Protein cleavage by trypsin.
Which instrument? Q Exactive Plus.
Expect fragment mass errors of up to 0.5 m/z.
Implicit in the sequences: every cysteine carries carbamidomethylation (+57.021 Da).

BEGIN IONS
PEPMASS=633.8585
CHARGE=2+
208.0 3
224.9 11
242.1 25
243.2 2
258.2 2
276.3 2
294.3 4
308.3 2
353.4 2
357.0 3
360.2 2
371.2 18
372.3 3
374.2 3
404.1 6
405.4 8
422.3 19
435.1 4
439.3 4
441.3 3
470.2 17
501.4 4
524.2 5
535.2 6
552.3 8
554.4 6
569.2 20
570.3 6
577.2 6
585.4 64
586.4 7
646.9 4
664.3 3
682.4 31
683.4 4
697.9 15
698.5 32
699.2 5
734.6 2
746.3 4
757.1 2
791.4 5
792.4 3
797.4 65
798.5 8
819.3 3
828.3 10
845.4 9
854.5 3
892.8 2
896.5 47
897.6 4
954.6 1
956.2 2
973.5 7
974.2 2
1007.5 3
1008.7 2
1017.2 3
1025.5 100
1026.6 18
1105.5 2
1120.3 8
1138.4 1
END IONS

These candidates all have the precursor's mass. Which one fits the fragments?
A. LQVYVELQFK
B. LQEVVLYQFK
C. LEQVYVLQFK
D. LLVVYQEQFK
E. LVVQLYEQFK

Option B: LQEVVLYQFK. Count of matched b and y ions: 10 for A, 16 for B, 12 for C, 6 for D and 6 for E.

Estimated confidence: 0.99
Peak identities: [(242.1, "b2"), (371.2, "b3"), (372.3, "b3 13C"), (404.1, "y3-18"), (422.3, "y3"), (470.2, "b4"), (552.3, "b5-17"), (569.2, "b5"), (570.3, "b5 13C"), (577.2, "y9(2+)"), (585.4, "y4"), (586.4, "y4 13C"), (664.3, "b6-18"), (682.4, "b6"), (683.4, "b6 13C"), (698.5, "y5"), (797.4, "y6"), (798.5, "y6 13C"), (828.3, "b7-17"), (845.4, "b7"), (896.5, "y7"), (897.6, "y7 13C"), (973.5, "b8"), (1007.5, "y8-18"), (1008.7, "y8-18 13C"), (1025.5, "y8"), (1026.6, "y8 13C")]